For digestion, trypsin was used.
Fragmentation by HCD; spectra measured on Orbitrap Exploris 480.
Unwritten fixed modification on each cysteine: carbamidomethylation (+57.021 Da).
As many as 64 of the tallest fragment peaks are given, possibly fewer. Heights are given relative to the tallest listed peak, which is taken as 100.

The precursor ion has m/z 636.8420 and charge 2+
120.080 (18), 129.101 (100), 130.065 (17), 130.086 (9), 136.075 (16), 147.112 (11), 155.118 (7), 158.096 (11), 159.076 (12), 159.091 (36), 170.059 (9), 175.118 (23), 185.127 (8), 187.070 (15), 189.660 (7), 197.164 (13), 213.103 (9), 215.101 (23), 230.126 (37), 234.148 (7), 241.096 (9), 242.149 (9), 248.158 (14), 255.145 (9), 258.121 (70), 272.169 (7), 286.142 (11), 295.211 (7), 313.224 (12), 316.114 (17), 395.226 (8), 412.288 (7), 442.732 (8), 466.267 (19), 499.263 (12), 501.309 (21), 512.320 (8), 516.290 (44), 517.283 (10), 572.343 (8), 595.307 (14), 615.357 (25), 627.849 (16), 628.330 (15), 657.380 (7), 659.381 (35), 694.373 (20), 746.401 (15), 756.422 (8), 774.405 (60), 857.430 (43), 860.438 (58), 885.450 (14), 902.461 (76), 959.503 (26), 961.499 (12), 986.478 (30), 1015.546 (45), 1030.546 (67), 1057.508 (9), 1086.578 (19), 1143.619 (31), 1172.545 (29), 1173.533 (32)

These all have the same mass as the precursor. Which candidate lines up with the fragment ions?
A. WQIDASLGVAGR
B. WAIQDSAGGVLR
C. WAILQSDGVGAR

Select B (WAIQDSAGGVLR).

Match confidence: 90%
Annotated peaks: immonium W (159.091), y(1) (175.118), a(2) (230.126), b(2) (258.121), y(9)-H2O 2+ (442.732), b(4) (499.263), y(5) (501.309), y(6) (572.343), y(7) (659.381), y(8) (774.405), y(9) (902.461), y(10) (1015.546), y(11) (1086.578)